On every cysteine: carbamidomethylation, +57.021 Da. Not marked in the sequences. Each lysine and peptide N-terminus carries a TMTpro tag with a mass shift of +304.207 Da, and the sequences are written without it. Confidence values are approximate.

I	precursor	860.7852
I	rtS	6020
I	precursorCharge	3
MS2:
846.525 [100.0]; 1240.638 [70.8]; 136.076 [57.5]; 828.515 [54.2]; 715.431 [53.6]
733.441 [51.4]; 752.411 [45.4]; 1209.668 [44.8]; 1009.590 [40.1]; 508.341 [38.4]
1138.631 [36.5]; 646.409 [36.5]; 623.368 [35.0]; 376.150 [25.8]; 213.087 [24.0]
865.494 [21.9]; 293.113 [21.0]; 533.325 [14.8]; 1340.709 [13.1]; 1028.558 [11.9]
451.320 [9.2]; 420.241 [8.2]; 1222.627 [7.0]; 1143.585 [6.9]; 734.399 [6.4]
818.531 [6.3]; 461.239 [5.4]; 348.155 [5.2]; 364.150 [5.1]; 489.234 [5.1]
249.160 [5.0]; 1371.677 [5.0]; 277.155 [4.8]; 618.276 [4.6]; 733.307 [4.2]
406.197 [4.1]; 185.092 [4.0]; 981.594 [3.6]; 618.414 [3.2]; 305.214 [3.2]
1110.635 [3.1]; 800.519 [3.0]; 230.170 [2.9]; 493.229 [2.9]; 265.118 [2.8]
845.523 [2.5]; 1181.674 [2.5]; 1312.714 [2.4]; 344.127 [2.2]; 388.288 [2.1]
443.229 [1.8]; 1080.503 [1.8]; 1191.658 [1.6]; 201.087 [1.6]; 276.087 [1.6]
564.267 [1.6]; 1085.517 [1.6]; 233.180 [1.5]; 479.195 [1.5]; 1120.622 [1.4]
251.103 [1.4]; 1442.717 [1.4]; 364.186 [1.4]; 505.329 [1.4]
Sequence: DLISLYEAMPDYLEDGK
Assignment confidence: 99%
Next best: none close
Modifications: only the fixed ones | Chemical formula: C104[13C]14H184N20[15N]4O37S | Error: +0.5 ppm | Protein match: RAS guanyl-releasing protein 1 (Rasgrp1, Q9R1K8) | Location: 361-377 | Protein's organism: Rattus norvegicus | Neutral mass: 2579.334 Da | Stretches of unproven order: none
Marked peaks: y1 451.320 | y2 508.341 | y3 623.368 | y4 752.411 | y5 865.494 | y6 1028.558 | y7 1143.585 | y8 1240.638 | y9 1371.677 | y10 1442.717 | b1 420.241 | b2 533.325 | b3 646.409 | b4 733.441 | b5 846.525 | b6 1009.590 | b7 1138.631 | b8 1209.668 | b9 1340.709 | y4-H2O 734.399 | y8-H2O 1222.627 | b4-H2O 715.431 | b5-H2O 828.515 | b7-H2O 1120.622 | b8-H2O 1191.658 | a2 505.329 | a3 618.414 | a5 818.531 | a6 981.594 | a7 1110.635 | a8 1181.674 | a9 1312.714 | internal PD-CO 185.092 | internal EA 201.087 | internal PD 213.087 | internal LY-CO 249.160 | internal YE-CO 265.118 | internal LY 277.155 | internal YE 293.113 | internal MPD 344.127 | internal YEA 364.150 | internal SLY 364.186 | internal PDY 376.150 | internal LYE 406.197 | internal PDYL 489.234 | internal SLYE 493.229 | internal PDYLE 618.276 | internal PDYLED 733.307 | imm. Y 136.076 | cleaved tag 305.214

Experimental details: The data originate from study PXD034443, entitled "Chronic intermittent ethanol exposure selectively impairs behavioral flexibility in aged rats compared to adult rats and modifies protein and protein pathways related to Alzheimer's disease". Organism(s): Rattus norvegicus. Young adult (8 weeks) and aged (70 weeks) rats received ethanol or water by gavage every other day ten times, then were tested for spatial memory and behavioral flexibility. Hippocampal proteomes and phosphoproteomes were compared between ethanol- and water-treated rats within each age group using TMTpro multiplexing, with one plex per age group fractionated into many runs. Sample conditions: material: hippocampus; time: young adult (8 weeks old at start); tmt mix: ethanol gavage and water gavage rats; fraction: 23. Proteolytic enzyme: trypsin. The spectra were recorded on Q Exactive HF.